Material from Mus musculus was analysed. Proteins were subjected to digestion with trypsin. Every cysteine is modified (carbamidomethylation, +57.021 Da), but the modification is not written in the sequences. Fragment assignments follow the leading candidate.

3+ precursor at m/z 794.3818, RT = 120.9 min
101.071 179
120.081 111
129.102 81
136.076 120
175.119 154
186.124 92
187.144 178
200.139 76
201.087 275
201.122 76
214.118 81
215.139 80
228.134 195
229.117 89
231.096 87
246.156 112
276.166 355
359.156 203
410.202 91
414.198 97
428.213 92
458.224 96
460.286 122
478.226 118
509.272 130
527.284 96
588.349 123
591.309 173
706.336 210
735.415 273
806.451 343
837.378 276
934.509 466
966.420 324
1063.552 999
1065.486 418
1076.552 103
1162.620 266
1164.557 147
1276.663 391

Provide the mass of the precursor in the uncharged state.
It is 2380.124 Da, since (m/z − 1.00728) × 3 gives that value.

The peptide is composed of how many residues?
Number of residues: 22.

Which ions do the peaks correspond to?
y1 +R = 175.119; y2 +T = 276.166; y4 +SD = 478.226; y5 +L = 591.309; y7 +MD = 837.378; y8 +E = 966.420; y9 +V = 1065.486; y10 +V = 1164.557; b2 +TE = 231.096; b3 +Q = 359.156; b4 +V = 458.224; b6 +TF = 706.336; imm Q = 101.071; imm F = 120.081

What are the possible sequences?
TEQVTFGGPTAQVVEMDLSDTR (confidence 99%)

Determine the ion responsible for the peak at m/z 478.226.
The ion y4 accounts for m/z 478.226: the last 4 residues (SDTR), charge 1+.

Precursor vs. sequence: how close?
Computed m/z 794.3812, giving +0.8 ppm error.